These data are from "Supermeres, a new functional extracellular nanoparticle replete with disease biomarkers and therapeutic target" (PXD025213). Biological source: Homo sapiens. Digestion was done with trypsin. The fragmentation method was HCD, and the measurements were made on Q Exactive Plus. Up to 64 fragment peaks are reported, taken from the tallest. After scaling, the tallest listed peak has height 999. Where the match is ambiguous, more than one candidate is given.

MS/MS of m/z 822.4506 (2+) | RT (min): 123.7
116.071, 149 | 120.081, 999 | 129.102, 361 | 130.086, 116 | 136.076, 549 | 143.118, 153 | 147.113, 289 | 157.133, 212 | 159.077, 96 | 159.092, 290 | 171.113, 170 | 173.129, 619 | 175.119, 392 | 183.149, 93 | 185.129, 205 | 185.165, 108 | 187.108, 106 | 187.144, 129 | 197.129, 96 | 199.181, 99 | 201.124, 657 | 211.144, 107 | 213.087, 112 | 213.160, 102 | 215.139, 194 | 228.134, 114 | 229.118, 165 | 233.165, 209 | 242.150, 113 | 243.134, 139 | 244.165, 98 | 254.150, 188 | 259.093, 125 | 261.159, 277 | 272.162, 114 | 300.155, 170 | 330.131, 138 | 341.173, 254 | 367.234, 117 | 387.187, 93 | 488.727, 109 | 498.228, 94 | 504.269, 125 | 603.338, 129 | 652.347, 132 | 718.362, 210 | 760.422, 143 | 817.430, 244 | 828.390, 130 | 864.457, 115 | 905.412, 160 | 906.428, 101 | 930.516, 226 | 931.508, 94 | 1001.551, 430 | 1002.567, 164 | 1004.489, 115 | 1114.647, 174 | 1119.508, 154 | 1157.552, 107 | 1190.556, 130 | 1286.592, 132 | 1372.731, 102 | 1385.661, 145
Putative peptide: SLADE[+14.0157]LALVDVLEDK [strong]
Modified residues: methylation on E5
Precursor mass error: +12.2 ppm
Explained intensity: 36%
Bond coverage: 11 of 14
Protein: L-lactate dehydrogenase B chain (LDHB, P07195)
Protein positions: 44-58
Organism: Homo sapiens
Order taken from the database: S1-L2, L12-D14
Annotated peaks:
116.071, 149 (?) | 120.081, 999 (?) | 129.102, 361 (y1-H2O+) | 130.086, 116 (y1-NH3+) | 136.076, 549 (?) | 143.118, 153 (?) | 147.113, 289 (y1+) | 157.133, 212 (?) | 159.077, 96 (?) | 159.092, 290 (?) | 171.113, 170 (?) | 173.129, 619 (a2+) | 175.119, 392 (?) | 183.149, 93 (?) | 185.129, 205 (?) | 185.165, 108 (?) | 187.108, 106 (?) | 187.144, 129 (?) | 197.129, 96 (?) | 199.181, 99 (?) | 201.124, 657 (b2+) | 211.144, 107 (?) | 213.087, 112 (?) | 213.160, 102 (?) | 215.139, 194 (?) | 228.134, 114 (?) | 229.118, 165 (?) | 233.165, 209 (?) | 242.150, 113 (?) | 243.134, 139 (?) | 244.165, 98 (a3+) | 254.150, 188 (b3-H2O+) | 259.093, 125 (?) | 261.159, 277 (?) | 272.162, 114 (b3+) | 300.155, 170 (internal LAD) | 330.131, 138 (internal ADE[+14.0157]) | 341.173, 254 (?) | 367.234, 117 (?) | 387.187, 93 (b4+) | 488.727, 109 (?) | 498.228, 94 (?) | 504.269, 125 (y4+) | 603.338, 129 (y5+) | 652.347, 132 (?) | 718.362, 210 (y6+) | 760.422, 143 (?) | 817.430, 244 (y7+) | 828.390, 130 (?) | 864.457, 115 (?) | 905.412, 160 (?) | 906.428, 101 (?) | 930.516, 226 (y8+) | 931.508, 94 (?) | 1001.551, 430 (y9+) | 1002.567, 164 (?) | 1004.489, 115 (?) | 1114.647, 174 (y10+) | 1119.508, 154 (?) | 1157.552, 107 (?) | 1190.556, 130 (?) | 1286.592, 132 (?) | 1372.731, 102 (y12+) | 1385.661, 145 (?)